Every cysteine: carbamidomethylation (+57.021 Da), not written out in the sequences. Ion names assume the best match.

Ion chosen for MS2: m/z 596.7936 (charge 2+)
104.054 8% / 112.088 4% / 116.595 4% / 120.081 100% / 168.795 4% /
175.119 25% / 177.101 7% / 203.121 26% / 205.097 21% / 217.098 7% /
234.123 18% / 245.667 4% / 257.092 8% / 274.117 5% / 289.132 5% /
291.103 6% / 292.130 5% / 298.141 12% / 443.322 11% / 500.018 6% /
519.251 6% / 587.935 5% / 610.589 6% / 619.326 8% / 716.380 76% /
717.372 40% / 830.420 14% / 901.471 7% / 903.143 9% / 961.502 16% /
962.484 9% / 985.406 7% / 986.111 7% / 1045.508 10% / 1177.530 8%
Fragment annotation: immonium F at 120.081 | y6 at 716.380 | y1 at 175.119 | b2 at 205.097 | y7 at 830.420 | internal PAE at 298.141 | y10 at 1045.508 | y5 at 619.326 | immonium M at 104.054 | a2 at 177.101 | b3-18 at 274.117 | b3 at 292.130 | y2-17 at 289.132 | immonium R-17 at 112.088
Matches:
1. FGSANPAEIMR	confident
Modified residues: none
Chemical formula: C51H81N15O16S
Theoretical neutral mass: 1191.5706 Da
Backbone bonds with an ion: 7 of 10
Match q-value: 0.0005
From protein: N-acetylglucosamine-6-phosphate deacetylase (HMPREF9195_01385, A0AA87NU25)
Neutral mass: 1191.573 Da

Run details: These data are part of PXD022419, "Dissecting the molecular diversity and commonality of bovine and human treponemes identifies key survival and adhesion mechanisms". The sample: material: cell pellet. Protein digestion was performed with trypsin. Source instrument: Q Exactive.